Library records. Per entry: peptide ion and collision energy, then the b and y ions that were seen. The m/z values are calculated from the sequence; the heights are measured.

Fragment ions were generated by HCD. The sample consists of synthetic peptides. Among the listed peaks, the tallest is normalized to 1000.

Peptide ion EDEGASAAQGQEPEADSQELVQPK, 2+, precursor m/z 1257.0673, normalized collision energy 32
147.113, 81 "y1"
244.166, 688 "y2"
245.077, 65 "b2"
372.224, 273 "y3"
374.119, 34 "b3"
431.141, 50 "b4"
471.293, 154 "y4"
502.178, 91 "b5"
584.377, 163 "y5"
589.210, 65 "b6"
660.247, 173 "b7"
670.838, 34 "y12 2+"
713.419, 94 "y6"
731.284, 209 "b8"
841.478, 34 "y7"
859.343, 110 "b9"
891.929, 15 "y16 2+"
916.364, 62 "b10"
928.510, 239 "y8"
1043.537, 132 "y9"
1114.574, 133 "y10"
1173.465, 102 "b12"
1243.616, 43 "y11"
1340.669, 1000 "y12"
1399.561, 15 "b14"
1469.712, 242 "y13"
1597.770, 51 "y14"
1654.792, 303 "y15"
1782.850, 53 "y16"
1853.888, 91 "y17"
1924.925, 25 "y18"

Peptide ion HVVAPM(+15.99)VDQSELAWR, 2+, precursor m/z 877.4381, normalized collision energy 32
175.119, 124 "y1"
237.135, 1000 "b2"
336.203, 426 "b3"
361.198, 37 "y2"
407.240, 456 "b4"
432.235, 56 "y3"
545.319, 77 "y4"
674.322, 155 "y11 2+"
761.394, 30 "y6"
889.453, 219 "y7"
1004.480, 103 "y8"
1103.548, 104 "y9"
1250.583, 37 "y10"
1347.636, 438 "y11"
1418.673, 221 "y12"
1517.742, 365 "y13"
1616.810, 53 "y14"

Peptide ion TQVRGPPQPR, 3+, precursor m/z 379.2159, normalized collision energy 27
136.589, 7 "y2 2+"
175.119, 36 "y1"
230.114, 104 "b2"
243.145, 3 "b4 2+"
249.145, 14 "y4 2+"
271.656, 23 "b5 2+"
272.172, 180 "y2"
297.672, 31 "y5 2+"
320.182, 26 "b6 2+"
329.182, 2 "b3"
368.709, 10 "b7 2+"
400.230, 51 "y3"
404.233, 93 "y7 2+"
432.738, 2 "b8 2+"
453.767, 1000 "y8 2+"
485.283, 11 "b4"
497.283, 305 "y4"
517.796, 458 "y9 2+"
542.305, 117 "b5"
594.336, 20 "y5"
639.357, 6 "b6"
651.357, 55 "y6"